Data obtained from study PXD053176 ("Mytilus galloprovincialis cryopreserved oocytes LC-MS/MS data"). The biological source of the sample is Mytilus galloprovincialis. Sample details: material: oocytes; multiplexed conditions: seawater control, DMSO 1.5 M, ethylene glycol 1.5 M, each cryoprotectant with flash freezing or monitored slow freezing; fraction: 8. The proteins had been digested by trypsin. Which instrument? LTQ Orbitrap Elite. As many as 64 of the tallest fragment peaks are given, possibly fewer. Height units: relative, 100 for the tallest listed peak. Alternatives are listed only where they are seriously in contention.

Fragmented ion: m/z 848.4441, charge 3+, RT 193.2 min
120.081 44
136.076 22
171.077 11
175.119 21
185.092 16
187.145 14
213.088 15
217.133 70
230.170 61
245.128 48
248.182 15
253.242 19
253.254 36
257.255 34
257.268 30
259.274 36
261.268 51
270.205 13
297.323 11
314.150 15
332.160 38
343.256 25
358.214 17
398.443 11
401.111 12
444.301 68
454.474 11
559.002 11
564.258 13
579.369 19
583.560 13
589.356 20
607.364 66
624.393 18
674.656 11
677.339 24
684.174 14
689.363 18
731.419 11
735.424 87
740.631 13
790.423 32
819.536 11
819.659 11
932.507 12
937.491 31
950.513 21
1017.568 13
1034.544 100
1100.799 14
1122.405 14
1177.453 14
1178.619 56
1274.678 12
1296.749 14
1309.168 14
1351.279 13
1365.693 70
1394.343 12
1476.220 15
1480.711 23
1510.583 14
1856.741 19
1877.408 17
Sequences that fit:
#1 [TMT6plex]-LTYQNTLDPFSPFLLC[Carbamidomethyl]ASAR (prob. 99%)
Elemental formula: C113[13C]4H180N27[15N]O33S
Mass error: +0.5 ppm
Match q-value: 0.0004
Measured neutral mass: 2542.310 Da
Annotated peaks:
  175.119 y1
  564.258 y5
  677.339 y6
  790.423 y7
  937.491 y8
  1034.544 y9
  1365.693 y12
  1480.711 y13
  343.256 b1
  444.301 b2
  607.364 b3
  735.424 b4
  950.513 b6
  1178.619 b8
  589.356 b3-H2O
  932.507 b6-H2O
  579.369 a3
  185.092 SP internal
  213.088 DP internal
  217.133 PF-CO internal
  245.128 PF internal
  314.150 PFS-H2O internal
  332.160 PFS internal
  358.214 PFL internal
  689.363 PFSPFL internal
  120.081 Imm-F
  136.076 Imm-Y
  230.170 intact tag